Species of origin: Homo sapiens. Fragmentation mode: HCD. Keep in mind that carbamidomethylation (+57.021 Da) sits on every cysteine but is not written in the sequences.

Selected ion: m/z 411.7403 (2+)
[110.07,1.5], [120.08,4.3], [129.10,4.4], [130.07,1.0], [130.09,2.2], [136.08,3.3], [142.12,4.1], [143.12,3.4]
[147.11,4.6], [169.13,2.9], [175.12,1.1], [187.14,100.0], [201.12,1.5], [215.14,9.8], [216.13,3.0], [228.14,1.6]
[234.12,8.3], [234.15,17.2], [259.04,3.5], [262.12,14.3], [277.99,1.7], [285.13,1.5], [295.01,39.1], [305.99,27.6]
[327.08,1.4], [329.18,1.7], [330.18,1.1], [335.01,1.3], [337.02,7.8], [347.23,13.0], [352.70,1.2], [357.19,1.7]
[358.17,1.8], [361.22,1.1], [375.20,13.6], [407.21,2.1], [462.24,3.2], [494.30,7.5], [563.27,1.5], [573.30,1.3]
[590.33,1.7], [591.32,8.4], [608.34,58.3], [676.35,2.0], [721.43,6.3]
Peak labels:
- 120.08: imm. F
- 129.10: y1-18
- 130.09: y1-17
- 147.11: y1
- 187.14: a2
- 201.12: int LS
- 215.14: b2
- 216.13: y2-18
- 228.14: int IN
- 234.12: int NF-28
- 234.15: y2
- 262.12: int NF
- 329.18: b3
- 347.23: y3
- 361.22: y6^2
- 375.20: int INF
- 462.24: int NFLS
- 494.30: y4
- 590.33: y5-18
- 591.32: y5-17
- 608.34: y5
- 721.43: y6
Sequence: TINFLSK, confident, 99%
Molecular formula: C38H63N9O11; Calculated monoisotopic mass: 821.4647 Da; Intensity explained: 72%; Cleavages seen: 6 of 6; From protein: Cytochrome P450 3A5 (CYP3A5, P20815); Protein positions: 245-251